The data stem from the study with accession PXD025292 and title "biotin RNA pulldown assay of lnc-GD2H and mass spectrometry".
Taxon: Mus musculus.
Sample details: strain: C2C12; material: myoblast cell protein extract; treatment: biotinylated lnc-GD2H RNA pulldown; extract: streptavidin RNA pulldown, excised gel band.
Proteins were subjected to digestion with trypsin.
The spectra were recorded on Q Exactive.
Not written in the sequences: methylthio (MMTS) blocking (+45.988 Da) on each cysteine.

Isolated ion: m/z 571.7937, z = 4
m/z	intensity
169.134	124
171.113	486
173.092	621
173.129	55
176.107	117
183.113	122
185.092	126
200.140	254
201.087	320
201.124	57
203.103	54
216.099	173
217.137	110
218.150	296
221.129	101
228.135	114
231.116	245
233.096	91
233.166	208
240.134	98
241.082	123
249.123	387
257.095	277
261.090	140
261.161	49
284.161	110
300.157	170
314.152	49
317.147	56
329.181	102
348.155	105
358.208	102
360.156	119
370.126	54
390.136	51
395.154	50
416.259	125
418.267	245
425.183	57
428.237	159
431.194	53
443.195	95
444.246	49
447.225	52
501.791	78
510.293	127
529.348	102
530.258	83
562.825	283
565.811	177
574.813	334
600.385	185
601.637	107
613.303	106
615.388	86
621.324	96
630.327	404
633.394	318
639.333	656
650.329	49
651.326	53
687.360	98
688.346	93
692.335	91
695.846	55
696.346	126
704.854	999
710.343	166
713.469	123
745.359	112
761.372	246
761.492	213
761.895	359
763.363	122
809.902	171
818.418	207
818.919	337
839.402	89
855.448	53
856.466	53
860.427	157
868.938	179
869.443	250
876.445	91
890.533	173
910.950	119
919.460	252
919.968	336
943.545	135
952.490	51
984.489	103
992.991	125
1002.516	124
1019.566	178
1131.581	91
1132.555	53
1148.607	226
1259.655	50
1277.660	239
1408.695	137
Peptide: VAEFTTNLMEEEEKSKSLAK - 99%
Mods: none; Formula: C98H162N24O36S; Theoretical neutral mass: 2283.1304 Da; Error: +6.7 ppm; Cleavages seen: 15 of 19; Source protein: Myosin-9 (Myh9, Q8VDD5); Species: Mus musculus; Measured neutral mass: 2283.146 Da
Labelled peaks: {"b2": 171.113, "internal AE-CO": 173.092, "internal TT-H2O": 185.092, "y2-H2O": 200.140, "internal AE": 201.087, "y2-NH3": 201.124, "internal TT": 203.103, "internal TN": 216.099, "y2": 218.150, "internal FT-CO": 221.129, "internal NL": 228.135, "internal ME-CO": 233.096, "internal FT": 249.123, "internal ME": 261.090, "b3": 300.157, "internal TTN": 317.147, "internal TNL": 329.181, "internal AEF": 348.155, "internal MEE": 390.136, "y4": 418.267, "b4": 447.225, "y9 2+": 510.293, "b5-H2O": 530.258, "y10-H2O 2+": 565.811, "y10 2+": 574.813, "y16 3+": 613.303, "y6-H2O": 615.388, "y11-H2O 2+": 630.327, "y6": 633.394, "y11 2+": 639.333, "y12-H2O 2+": 695.846, "y12-NH3 2+": 696.346, "y12 2+": 704.854, "b7-H2O": 745.359, "y7": 761.492, "b7": 763.363, "y14-NH3 2+": 809.902, "y14 2+": 818.418, "y14 2+ iso1": 818.919, "y15-NH3 2+": 860.427, "y15 2+": 868.938, "y15 2+ iso1": 869.443, "b8": 876.445, "y8": 890.533, "y16-NH3 2+": 910.950, "y16 2+": 919.460, "y16 2+ iso1": 919.968, "y17-NH3 2+": 984.489, "y17 2+": 992.991, "y9": 1019.566, "y10-NH3": 1131.581, "y10": 1148.607, "y11-H2O": 1259.655, "y11": 1277.660, "y12": 1408.695}